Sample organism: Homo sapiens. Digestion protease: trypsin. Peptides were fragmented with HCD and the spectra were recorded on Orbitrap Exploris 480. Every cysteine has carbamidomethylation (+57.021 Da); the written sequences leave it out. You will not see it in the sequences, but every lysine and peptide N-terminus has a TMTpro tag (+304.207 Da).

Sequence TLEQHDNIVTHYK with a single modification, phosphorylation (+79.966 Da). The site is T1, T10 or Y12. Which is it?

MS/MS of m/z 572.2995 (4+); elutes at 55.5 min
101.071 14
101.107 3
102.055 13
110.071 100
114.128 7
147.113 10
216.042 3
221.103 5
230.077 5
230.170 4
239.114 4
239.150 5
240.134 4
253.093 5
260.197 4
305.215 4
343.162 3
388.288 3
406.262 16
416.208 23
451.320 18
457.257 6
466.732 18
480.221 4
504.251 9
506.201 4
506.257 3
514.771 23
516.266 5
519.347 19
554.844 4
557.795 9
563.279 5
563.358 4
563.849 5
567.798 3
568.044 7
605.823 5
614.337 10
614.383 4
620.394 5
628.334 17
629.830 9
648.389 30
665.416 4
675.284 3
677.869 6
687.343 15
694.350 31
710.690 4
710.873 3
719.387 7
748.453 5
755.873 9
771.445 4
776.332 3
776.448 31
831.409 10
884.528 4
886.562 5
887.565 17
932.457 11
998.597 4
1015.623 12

The ions y3++ at 416.208, y2 at 694.350 and y3 at 831.409 fit Y12 and not T10. The fragment evidence, b3 at 648.389, y2 at 694.350 and b4 at 776.448, agrees with Y12 but not with T1. The modification lies on Y12, hence TLEQHDNIVTHY[Phospho]K.

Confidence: confident, 99%
Marked peaks: 101.071 is Imm-Q | 102.055 is Imm-E | 110.071 is Imm-H | 216.042 is Imm-Y(ph) | 221.103 is int. TH-H2O | 230.077 is int. DN | 239.114 is int. TH | 253.093 is int. HD | 305.215 is intact tag | 343.162 is int. DNI | 406.262 is b1 | 416.208 is y3++ | 451.320 is y1 | 457.257 is b5++ | 466.732 is y4++ | 480.221 is int. HDNI | 504.251 is y9+++ | 506.257 is b6-NH3++ | 514.771 is b6++ | 516.266 is y5++ | 519.347 is b2 | 563.279 is b7-NH3++ | 567.798 is precursor-H2O++++ | 568.044 is precursor-NH3++++ | 620.394 is a3 | 628.334 is b8++ | 629.830 is y7++ | 648.389 is b3 | 677.869 is b9++ | 687.343 is y8++ | 694.350 is y2 | 719.387 is b10-H2O++ | 748.453 is a4 | 755.873 is y9++ | 776.448 is b4 | 831.409 is y3 | 932.457 is y4